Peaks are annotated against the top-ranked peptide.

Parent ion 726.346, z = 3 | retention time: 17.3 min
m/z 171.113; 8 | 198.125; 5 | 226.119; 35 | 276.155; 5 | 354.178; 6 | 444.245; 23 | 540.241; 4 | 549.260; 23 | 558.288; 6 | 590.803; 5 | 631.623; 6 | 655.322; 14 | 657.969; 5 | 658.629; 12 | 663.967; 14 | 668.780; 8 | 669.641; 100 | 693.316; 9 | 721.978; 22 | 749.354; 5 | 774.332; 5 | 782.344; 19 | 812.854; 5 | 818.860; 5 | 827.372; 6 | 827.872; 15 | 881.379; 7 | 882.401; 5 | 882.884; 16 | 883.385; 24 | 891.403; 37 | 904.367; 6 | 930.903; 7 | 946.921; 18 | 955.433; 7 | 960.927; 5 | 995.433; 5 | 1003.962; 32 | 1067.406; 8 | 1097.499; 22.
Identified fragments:
- y2, 276.155
- y4, 444.245
- y5, 558.288
- y10^2, 590.803
- y11^2, 655.322
- y14^2, 827.372
- y15^2, 891.403
- y16^2, 955.433
- y17^2, 1003.962
- y17^3, 669.641
- b2, 171.113
- y14-NH3^2, 818.860
- y15-H2O^2, 882.401
- y15-NH3^2, 882.884
- y16-NH3^2, 946.921
- y17-NH3^2, 995.433
- internal PQQ, 354.178
- y15-NH3^2 isotope, 883.385
Interpretation: VAPQQNDDESREHINPAEK
Confidence: almost certain, 99%
Molecular formula: C89H141N29O35 | Calculated monoisotopic mass: 2176.0145 Da | Explained intensity: 57% | Cleavages seen: 9 of 18 | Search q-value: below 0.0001 | Neutral mass: 2176.016 Da

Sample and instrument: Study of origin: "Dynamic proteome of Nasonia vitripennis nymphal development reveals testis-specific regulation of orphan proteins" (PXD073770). The sample was obtained from Nasonia vitripennis. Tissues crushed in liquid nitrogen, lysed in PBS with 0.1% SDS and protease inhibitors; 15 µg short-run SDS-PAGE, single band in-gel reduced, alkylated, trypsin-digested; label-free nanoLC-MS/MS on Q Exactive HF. The digestion used trypsin. The instrument in this experiment was Q Exactive HF.